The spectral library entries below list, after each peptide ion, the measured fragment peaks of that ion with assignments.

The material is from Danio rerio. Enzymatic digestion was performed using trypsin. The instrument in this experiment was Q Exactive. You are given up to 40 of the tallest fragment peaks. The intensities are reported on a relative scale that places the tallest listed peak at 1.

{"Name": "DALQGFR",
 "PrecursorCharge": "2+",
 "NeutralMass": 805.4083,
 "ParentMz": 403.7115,
 "mass": [69.055, 70.066, 72.081, 74.060, 84.045, 84.081, 86.097, 88.040, 101.071, 102.055, 110.071, 120.081, 129.102, 131.118, 136.075, 141.066, 145.060, 147.112, 157.133, 158.092, 159.076, 175.118, 187.071, 187.144, 197.128, 199.180, 201.123, 202.107, 215.138, 216.122, 242.148, 245.186, 254.150, 288.201, 345.224, 379.208, 490.240, 507.266, 549.348, 620.351],
 "h": [0.06, 0.11, 0.35, 0.07, 0.10, 0.12, 1.00, 0.13, 0.05, 0.09, 0.03, 0.28, 0.18, 0.04, 0.05, 0.06, 0.04, 0.07, 0.06, 0.04, 0.27, 0.18, 0.16, 0.15, 0.04, 0.04, 0.05, 0.04, 0.05, 0.04, 0.03, 0.04, 0.05, 0.05, 0.03, 0.20, 0.08, 0.21, 0.05, 0.09],
 "ion": ["", "", "", "", "Q-NH3 immonium", "", "L/I immonium", "a1+", "Q immonium", "", "", "F immonium", "", "", "", "", "", "", "", "y1-NH3+", "a2+", "y1+", "b2+", "", "", "", "", "", "", "", "int LQ", "", "", "", "", "y3+", "y4-NH3+", "y4+", "", "y5+"]}
Conf.: 95%

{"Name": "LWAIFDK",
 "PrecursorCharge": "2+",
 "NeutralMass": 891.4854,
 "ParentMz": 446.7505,
 "mass": [68.834, 70.066, 72.081, 84.045, 84.081, 86.097, 102.092, 120.081, 123.117, 129.102, 130.086, 132.081, 140.143, 141.102, 147.112, 157.133, 159.092, 169.133, 175.119, 185.128, 187.086, 192.113, 197.128, 232.144, 233.144, 233.168, 258.123, 262.139, 272.175, 300.171, 316.198, 371.206, 381.694, 409.208, 410.203, 435.271, 522.292, 593.329, 631.392, 779.405],
 "h": [0.18, 0.19, 0.13, 0.05, 0.11, 1.00, 0.06, 0.25, 0.27, 0.15, 0.08, 0.08, 0.12, 0.49, 0.20, 0.11, 0.10, 0.07, 0.05, 0.10, 0.12, 0.12, 0.06, 1.00, 0.10, 0.09, 0.07, 0.19, 0.22, 0.08, 0.06, 0.05, 0.04, 0.28, 0.05, 0.06, 0.07, 0.29, 0.07, 0.05],
 "ion": ["", "", "", "", "K-NH3 immonium", "L/I immonium", "", "F immonium", "", "y1-H2O+", "y1-NH3+", "", "", "", "y1+", "int AI-CO", "W immonium", "", "", "int AI", "", "", "", "", "", "", "int WA", "y2+", "a2+", "b2+", "", "b3+", "y6-NH3++", "y3+", "", "", "y4+", "y5+", "", "y6+"]}
Conf.: 98%

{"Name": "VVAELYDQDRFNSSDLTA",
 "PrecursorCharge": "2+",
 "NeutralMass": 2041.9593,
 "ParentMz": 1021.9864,
 "mass": [171.149, 187.144, 191.102, 199.144, 201.087, 215.139, 270.181, 290.097, 300.155, 314.171, 371.229, 399.225, 413.239, 484.314, 512.305, 576.300, 707.309, 950.392, 1010.490, 1065.422, 1125.518, 1189.580, 1228.483, 1236.556, 1253.562, 1295.689, 1296.703, 1336.649, 1341.575, 1368.600, 1450.681, 1451.708, 1531.670, 1537.723, 1538.723, 1541.664, 1542.643, 1644.747, 1739.792, 1844.851],
 "h": [0.97, 0.23, 0.52, 1.00, 0.50, 0.33, 0.53, 0.16, 0.32, 0.40, 0.21, 0.66, 0.49, 0.21, 0.20, 0.14, 0.16, 0.27, 0.17, 0.35, 0.19, 0.23, 0.66, 0.17, 0.27, 0.18, 0.22, 0.19, 0.42, 0.50, 0.29, 0.21, 0.67, 0.14, 0.16, 0.37, 0.33, 0.24, 0.54, 0.20],
 "ion": ["a2+", "int LT-CO", "y2+", "b2+", "int AE", "int LT", "b3+", "int SSD", "int VAE", "int AEL", "a4+", "b4+", "int VAEL", "a5+", "b5+", "", "y7+", "", "y9+", "", "y10+", "b10+", "", "y11-NH3+", "y11+", "", "", "b11+", "", "y12+", "b12+", "", "y13+", "b13+", "b13+ iso1", "", "", "y14+", "b15+", "y16+"]}
Conf.: 99%

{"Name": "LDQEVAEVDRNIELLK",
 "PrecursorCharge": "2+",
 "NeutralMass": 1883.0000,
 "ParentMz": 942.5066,
 "mass": [130.086, 136.076, 147.113, 175.120, 183.150, 185.165, 201.124, 211.144, 215.140, 228.135, 229.118, 244.166, 260.197, 357.175, 373.282, 486.219, 676.386, 740.390, 741.403, 756.380, 777.392, 828.453, 864.418, 885.564, 927.455, 977.505, 1000.580, 1001.529, 1155.566, 1228.711, 1229.649, 1284.640, 1299.733, 1355.700, 1382.709, 1398.797, 1483.732, 1511.724, 1624.842, 1737.926],
 "h": [0.45, 0.32, 0.79, 0.29, 0.19, 0.24, 0.24, 0.18, 0.26, 0.18, 0.18, 0.20, 0.55, 0.42, 0.26, 0.51, 0.40, 0.29, 0.18, 0.19, 0.25, 0.56, 0.58, 0.30, 0.23, 0.25, 0.19, 0.26, 0.20, 0.26, 0.25, 1.00, 0.79, 0.28, 0.23, 0.19, 0.20, 0.73, 0.37, 0.34],
 "ion": ["y1-NH3+", "", "y1+", "", "", "", "a2+", "", "", "int NI", "b2+", "", "y2+", "b3+", "y3+", "b4+", "", "", "", "b13++", "", "y14++", "", "y7+", "", "", "y8+", "", "b10+", "y10+", "", "", "y11+", "", "b12+", "y12+", "a13+", "b13+", "b14+", "b15+"]}
Conf.: 99%